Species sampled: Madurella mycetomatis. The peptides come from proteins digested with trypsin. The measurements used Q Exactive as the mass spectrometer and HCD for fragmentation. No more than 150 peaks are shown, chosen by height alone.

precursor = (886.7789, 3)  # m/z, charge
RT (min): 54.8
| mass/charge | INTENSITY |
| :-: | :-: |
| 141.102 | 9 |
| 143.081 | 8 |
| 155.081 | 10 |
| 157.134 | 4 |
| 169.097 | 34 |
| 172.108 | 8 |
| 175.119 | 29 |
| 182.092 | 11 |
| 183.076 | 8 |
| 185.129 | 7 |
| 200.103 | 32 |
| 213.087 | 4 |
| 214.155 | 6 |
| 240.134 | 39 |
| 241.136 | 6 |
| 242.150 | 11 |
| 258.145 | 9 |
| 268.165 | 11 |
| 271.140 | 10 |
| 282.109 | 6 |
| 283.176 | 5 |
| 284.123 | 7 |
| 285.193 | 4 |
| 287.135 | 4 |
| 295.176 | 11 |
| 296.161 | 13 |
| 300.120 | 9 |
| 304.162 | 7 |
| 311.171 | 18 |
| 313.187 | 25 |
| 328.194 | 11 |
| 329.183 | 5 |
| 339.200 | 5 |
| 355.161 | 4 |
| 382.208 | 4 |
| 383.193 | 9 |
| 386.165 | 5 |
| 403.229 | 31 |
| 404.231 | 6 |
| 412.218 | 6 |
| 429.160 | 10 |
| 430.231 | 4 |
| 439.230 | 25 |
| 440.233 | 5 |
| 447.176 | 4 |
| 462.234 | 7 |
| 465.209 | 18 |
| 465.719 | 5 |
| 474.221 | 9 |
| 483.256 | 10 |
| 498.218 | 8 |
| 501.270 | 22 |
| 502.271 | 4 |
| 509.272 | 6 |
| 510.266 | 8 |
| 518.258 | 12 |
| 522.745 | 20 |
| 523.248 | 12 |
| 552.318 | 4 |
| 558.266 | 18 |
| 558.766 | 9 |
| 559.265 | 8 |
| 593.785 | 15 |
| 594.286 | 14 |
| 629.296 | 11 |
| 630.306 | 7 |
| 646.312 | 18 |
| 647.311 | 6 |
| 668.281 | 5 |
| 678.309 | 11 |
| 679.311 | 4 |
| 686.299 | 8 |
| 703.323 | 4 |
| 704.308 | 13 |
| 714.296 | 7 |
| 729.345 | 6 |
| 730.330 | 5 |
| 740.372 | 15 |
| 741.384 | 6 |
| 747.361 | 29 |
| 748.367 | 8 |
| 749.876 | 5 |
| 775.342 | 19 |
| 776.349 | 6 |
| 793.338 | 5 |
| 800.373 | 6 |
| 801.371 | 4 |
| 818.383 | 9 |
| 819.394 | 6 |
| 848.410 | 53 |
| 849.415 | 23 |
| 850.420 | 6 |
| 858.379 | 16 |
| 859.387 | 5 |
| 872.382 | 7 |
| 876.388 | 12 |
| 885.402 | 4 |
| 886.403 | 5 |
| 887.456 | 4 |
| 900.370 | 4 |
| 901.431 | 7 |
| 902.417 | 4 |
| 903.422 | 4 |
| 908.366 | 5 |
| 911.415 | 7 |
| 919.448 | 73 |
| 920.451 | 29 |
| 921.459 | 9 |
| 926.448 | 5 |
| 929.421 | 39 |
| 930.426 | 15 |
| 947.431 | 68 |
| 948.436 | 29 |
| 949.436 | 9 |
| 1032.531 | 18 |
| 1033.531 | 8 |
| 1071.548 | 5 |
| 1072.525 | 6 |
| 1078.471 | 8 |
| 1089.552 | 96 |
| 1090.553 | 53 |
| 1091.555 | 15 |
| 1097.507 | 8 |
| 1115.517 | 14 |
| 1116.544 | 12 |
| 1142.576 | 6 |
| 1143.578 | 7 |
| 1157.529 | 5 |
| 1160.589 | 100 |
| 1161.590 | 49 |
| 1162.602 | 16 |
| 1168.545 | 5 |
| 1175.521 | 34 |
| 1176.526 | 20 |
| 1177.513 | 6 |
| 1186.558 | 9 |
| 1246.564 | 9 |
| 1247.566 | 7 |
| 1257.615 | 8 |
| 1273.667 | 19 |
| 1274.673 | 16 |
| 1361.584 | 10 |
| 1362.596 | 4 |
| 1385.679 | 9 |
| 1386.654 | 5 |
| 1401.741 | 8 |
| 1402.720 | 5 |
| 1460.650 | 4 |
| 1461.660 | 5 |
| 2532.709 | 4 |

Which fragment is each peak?
141.102 → int. AP-CO
143.081 → int. AA
157.134 → int. IA-CO
169.097 → int. AP
175.119 → y1
185.129 → int. IA
214.155 → int. QI-CO
240.134 → int. APA
241.136 → int. APA isotope
242.150 → int. QI
258.145 → int. EK
271.140 → int. AAQ
287.135 → y2-NH3
300.120 → b3-H2O
304.162 → y2
311.171 → int. APAA
329.183 → int. KEA
403.229 → y3
404.231 → y3 isotope
429.160 → b4-H2O
430.231 → int. KEAT
439.230 → int. PAAAQ
440.233 → int. PAAAQ isotope
447.176 → b4
465.209 → b9-H2O^2
474.221 → b9^2
518.258 → y4
522.745 → b10^2
523.248 → b10^2 isotope
558.266 → b11^2
558.766 → b11^2 isotope
559.265 → b11^2 2nd isotope
593.785 → b12^2
594.286 → b12^2 isotope
629.296 → b13^2
646.312 → y5
647.311 → y5 isotope
686.299 → b6-H2O
704.308 → b6
729.345 → y6-H2O
730.330 → y6-NH3
747.361 → y6
748.367 → y6 isotope
749.876 → b15^2
775.342 → b7
776.349 → b7 isotope
848.410 → y7
849.415 → y7 isotope
850.420 → y7 2nd isotope
858.379 → b8-H2O
859.387 → b8-H2O isotope
876.388 → b8
901.431 → y8-H2O
902.417 → y8-NH3
903.422 → y8-NH3 isotope
919.448 → y8
920.451 → y8 isotope
921.459 → y8 2nd isotope
929.421 → b9-H2O
930.426 → b9-H2O isotope
947.431 → b9
948.436 → b9 isotope
949.436 → b9 2nd isotope
1032.531 → y9
1033.531 → y9 isotope
1071.548 → y10-H2O
1072.525 → y10-NH3
1089.552 → y10
1090.553 → y10 isotope
1091.555 → y10 2nd isotope
1097.507 → b11-H2O
1115.517 → b11
1142.576 → y11-H2O
1143.578 → y11-NH3
1160.589 → y11
1161.590 → y11 isotope
1162.602 → y11 2nd isotope
1168.545 → b12-H2O
1186.558 → b12
1257.615 → b13
1273.667 → y12
1274.673 → y12 isotope
1401.741 → y13

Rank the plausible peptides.
(ac)-SSTEKEATAPAAAQIAGLATTQDVER, probability 0.99
Probable co-eluting peptide: QAIVDAPGLDDSEWEK/2 at m/z 886.92, with b2 200.103, b3 313.187, y3 462.234, y5 678.309, y6 793.338, y7 908.366, y9 1078.471, y10 1175.521, y11 1246.564, y12 1361.584, y13 1460.650